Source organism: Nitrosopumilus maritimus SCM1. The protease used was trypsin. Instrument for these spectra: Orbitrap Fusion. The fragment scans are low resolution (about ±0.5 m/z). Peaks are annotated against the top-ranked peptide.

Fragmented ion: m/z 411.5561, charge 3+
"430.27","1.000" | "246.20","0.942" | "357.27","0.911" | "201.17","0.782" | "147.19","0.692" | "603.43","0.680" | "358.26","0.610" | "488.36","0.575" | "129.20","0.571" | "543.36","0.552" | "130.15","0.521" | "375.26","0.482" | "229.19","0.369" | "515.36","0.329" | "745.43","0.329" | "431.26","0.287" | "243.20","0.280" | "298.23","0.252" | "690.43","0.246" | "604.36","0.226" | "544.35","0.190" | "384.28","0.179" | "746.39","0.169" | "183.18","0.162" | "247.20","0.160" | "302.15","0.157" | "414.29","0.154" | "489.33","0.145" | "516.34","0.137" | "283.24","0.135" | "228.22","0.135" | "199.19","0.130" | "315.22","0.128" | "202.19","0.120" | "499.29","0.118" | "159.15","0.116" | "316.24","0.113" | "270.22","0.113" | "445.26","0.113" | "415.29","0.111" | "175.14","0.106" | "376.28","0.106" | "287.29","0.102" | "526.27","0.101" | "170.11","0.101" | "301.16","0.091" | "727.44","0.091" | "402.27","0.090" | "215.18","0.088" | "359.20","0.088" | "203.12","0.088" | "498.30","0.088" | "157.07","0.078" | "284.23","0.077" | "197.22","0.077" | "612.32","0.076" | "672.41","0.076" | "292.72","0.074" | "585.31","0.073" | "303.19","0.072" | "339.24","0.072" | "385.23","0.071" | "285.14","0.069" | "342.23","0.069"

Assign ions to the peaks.
y_1-H2O = 129.20, y_1 = 147.19, immonium W = 159.15, y_2-H2O = 228.22, y_2 = 246.20, a_2 = 287.29, b_2-NH3 = 298.23, y_5++ = 302.15, b_2 = 315.22, y_3 = 375.26, y_3 M+1 = 376.28, a_3 or y_7++ = 402.27, b_3 = 430.27, b_3 M+1 = 431.26, y_4 = 488.36, y_4 M+1 = 489.33, b_4-NH3 = 526.27, b_4 = 543.36, b_4 M+1 = 544.35, y_5-H2O = 585.31, y_5 = 603.43, y_5 M+1 = 604.36, b_5-H2O = 612.32, y_6-H2O = 672.41, y_6 = 690.43, b_6-H2O = 727.44, b_6 = 745.43, b_6 M+1 = 746.39

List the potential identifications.
KWDLSDIEVK - 99%

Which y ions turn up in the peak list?
y1, y2, y3, y4, y5 and y6.